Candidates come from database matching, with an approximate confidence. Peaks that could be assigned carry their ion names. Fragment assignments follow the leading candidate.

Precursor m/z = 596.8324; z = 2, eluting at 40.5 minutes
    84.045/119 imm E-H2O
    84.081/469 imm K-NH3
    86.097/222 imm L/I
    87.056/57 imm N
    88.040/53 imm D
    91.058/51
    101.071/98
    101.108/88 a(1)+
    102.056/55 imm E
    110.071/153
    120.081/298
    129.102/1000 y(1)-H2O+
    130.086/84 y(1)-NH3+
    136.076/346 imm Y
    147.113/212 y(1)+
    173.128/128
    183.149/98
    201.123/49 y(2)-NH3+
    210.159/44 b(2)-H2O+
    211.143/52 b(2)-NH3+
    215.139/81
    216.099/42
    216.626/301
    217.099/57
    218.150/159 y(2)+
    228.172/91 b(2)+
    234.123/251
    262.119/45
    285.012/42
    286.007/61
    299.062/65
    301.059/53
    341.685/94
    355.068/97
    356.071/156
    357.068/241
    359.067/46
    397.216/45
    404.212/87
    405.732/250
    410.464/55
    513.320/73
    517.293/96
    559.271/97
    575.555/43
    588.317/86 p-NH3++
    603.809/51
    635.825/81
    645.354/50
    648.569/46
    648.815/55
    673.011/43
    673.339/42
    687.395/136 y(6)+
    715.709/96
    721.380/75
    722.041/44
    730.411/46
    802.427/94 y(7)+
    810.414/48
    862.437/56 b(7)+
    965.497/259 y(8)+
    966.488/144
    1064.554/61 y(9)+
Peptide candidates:
1. KVYDLNEIAK 0.99
Modifications: none
Mass error: +0.3 ppm
Bond coverage: 7 of 9
Residues whose order the peaks leave open: L5-E7

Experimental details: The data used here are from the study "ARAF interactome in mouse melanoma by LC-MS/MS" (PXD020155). The sample derives from Mus musculus. Experimental condition: strain: NRAS-mutated mouse melanoma cells; material: cultured melanoma cells; medium: HAM F-12 with 10% fetal bovine serum; extract: anti-ARAF immunoprecipitation, on-bead tryptic digest. The proteins were cleaved with trypsin. The measurements used Q Exactive HF-X as the mass spectrometer and HCD for fragmentation.